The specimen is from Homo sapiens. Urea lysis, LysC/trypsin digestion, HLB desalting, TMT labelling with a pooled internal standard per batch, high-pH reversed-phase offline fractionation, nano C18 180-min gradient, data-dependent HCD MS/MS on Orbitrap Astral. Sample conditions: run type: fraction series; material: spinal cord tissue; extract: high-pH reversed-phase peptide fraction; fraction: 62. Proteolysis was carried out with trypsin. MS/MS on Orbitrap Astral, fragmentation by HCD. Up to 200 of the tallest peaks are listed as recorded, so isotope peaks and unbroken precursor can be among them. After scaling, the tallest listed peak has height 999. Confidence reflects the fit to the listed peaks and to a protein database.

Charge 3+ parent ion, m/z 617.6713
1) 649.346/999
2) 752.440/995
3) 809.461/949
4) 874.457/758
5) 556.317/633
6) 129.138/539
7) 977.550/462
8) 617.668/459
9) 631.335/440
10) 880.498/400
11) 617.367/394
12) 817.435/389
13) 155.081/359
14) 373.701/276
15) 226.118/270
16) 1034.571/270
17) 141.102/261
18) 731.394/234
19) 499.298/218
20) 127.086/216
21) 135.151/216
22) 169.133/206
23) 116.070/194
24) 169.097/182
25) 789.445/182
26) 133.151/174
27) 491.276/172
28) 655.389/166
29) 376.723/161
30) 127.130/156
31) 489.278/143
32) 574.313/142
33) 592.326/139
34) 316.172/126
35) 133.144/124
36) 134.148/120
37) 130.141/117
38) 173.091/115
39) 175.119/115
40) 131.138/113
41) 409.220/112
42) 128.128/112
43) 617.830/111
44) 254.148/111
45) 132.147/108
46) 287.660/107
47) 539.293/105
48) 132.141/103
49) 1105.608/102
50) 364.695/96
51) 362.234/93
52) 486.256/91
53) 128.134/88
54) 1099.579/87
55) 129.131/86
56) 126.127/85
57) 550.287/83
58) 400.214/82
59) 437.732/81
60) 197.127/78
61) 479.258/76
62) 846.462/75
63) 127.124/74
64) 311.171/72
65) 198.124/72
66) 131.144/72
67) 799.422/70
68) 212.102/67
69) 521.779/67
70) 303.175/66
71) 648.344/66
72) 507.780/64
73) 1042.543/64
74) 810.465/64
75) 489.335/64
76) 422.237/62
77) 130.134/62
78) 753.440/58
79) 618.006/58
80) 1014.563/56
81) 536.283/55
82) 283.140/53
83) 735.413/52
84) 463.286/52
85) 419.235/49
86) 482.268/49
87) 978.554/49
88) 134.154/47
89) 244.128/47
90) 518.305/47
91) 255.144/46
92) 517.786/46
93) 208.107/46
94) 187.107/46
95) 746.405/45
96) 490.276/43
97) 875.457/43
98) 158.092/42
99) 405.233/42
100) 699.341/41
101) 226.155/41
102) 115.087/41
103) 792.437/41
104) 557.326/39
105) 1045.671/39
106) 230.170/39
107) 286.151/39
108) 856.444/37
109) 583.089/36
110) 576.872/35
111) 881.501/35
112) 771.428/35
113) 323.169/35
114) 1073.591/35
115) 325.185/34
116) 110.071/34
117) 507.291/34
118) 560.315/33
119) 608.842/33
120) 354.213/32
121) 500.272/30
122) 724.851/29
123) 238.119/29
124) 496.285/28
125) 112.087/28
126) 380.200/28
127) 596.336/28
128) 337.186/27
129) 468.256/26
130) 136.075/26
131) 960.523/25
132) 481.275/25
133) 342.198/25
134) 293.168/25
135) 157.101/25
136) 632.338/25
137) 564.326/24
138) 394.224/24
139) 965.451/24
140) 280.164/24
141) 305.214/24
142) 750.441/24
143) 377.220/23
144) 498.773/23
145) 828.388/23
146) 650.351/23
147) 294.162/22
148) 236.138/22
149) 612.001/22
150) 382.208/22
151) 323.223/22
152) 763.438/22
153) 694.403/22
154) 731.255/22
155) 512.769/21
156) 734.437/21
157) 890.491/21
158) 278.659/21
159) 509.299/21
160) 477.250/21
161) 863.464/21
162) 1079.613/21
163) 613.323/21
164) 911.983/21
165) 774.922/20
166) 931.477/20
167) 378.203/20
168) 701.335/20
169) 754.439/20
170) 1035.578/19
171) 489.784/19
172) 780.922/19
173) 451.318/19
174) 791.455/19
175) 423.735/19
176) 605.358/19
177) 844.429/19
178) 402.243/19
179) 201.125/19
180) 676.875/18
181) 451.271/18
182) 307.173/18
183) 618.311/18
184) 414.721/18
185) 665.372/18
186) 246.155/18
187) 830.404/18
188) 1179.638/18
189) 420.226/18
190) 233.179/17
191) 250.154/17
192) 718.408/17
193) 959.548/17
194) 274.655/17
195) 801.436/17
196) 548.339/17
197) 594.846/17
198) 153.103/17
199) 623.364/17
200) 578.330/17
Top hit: [TMTpro]-GETGPAGPAGPVGPVGAR, near certain
Monoisotopic mass: 1849.9971 Da | Mass error: -2.7 ppm | Protein match: Collagen alpha-1(I) chain (COL1A1, P02452) | Organism: Homo sapiens | Measured neutral mass: 1849.992 Da | Order not shown by the fragments: none
Explained peaks:
- 175.119: y1 +R
- 246.155: y2 +A
- 303.175: y3 +G
- 402.243: y4 +V
- 499.298: y5 +P
- 250.154: y5++
- 556.317: y6 +G
- 655.389: y7 +V
- 752.440: y8 +P
- 376.723: y8++
- 809.461: y9 +G
- 405.233: y9++
- 880.498: y10 +A
- 977.550: y11 +P
- 489.278: y11++
- 1034.571: y12 +G
- 517.786: y12++
- 1105.608: y13 +A
- 362.234: b1 +[TMTpro]-G
- 491.276: b2 +E
- 592.326: b3 +T
- 649.346: b4 +G
- 746.405: b5 +P
- 817.435: b6 +A
- 874.457: b7 +G
- 1042.543: b9 +PA
- 158.092: y1-NH3
- 286.151: y3-NH3
- 482.268: y5-NH3
- 539.293: y6-NH3
- 735.413: y8-NH3
- 792.437: y9-NH3
- 863.464: y10-NH3
- 960.523: y11-NH3
- 574.313: b3-H2O
- 631.335: b4-H2O
- 799.422: b6-H2O
- 856.444: b7-H2O
- 463.286: a2
- 564.326: a3
- 718.408: a5
- 789.445: a6
- 846.462: a7
- 612.001: precursor-NH3+++
- 617.668: precursor+++
- 127.086: GP-CO internal
- 141.102: PA-CO internal
- 155.081: GP internal
- 169.097: PA internal
- 169.133: PV-CO internal
- 197.127: PV internal
- 226.118: GPA internal
- 254.148: GPV internal
- 283.140: GPAG internal
- 311.171: GPVG internal
- 323.169: PAGP internal
- 325.185: AGPV internal
- 422.237: PAGPV internal
- 479.258: PAGPVG internal
- 507.291: PVGPVG internal
- 112.087: R-NH3 immonium
- 305.214: intact tag
- 126.127: reporter ion
- 127.124: reporter ion
- 127.130: reporter ion
- 128.128: reporter ion
- 128.134: reporter ion
- 129.131: reporter ion
- 129.138: reporter ion
- 130.134: reporter ion
- 130.141: reporter ion
- 131.138: reporter ion
- 131.144: reporter ion
- 132.141: reporter ion
- 132.147: reporter ion
- 133.144: reporter ion
- 133.151: reporter ion
- 134.148: reporter ion
- 134.154: reporter ion
- 135.151: reporter ion
- 489.784: y11++ M+1
- 618.006: precursor+++ M+1
- 632.338: b4-H2O M+1
- 650.351: b4 M+1
- 753.440: y8 M+1
- 754.439: y8 M+2
- 810.465: y9 M+1
- 875.457: b7 M+1
- 881.501: y10 M+1
- 978.554: y11 M+1
- 1035.578: y12 M+1